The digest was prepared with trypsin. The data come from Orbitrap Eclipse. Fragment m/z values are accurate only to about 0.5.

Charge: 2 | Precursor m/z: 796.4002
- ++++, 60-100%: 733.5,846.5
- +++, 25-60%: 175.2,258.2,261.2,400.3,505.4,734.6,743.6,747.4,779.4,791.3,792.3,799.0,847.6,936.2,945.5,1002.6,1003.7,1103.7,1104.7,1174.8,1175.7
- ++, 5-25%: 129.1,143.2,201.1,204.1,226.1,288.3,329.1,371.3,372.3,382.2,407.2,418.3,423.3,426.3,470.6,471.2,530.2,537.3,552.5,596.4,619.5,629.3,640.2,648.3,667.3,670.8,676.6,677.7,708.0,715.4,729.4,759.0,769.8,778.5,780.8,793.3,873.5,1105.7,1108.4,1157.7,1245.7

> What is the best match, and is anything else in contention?
1) TSSAAATGVIGGNATEGK: 0.99

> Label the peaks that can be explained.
{"204.1": "y2", "258.2": "b3-H2O", "329.1": "b4-H2O", "400.3": "b5-H2O", "418.3": "b5", "471.2": "b6-H2O", "505.4": "y5", "552.5": "y12^2+", "619.5": "y6", "629.3": "b8-H2O", "676.6": "y7", "715.4": "y8-H2O", "733.5": "y8", "734.6": "y8 iso1", "846.5": "y9", "847.6": "y9 iso1", "945.5": "y10", "1002.6": "y11", "1003.7": "y11 iso1", "1103.7": "y12", "1104.7": "y12 iso1", "1157.7": "y13-NH3", "1174.8": "y13", "1175.7": "y13 iso1", "1245.7": "y14"}

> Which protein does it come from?
Transmembrane protein (TGME49_266810, S8F294), residues 155 to 172.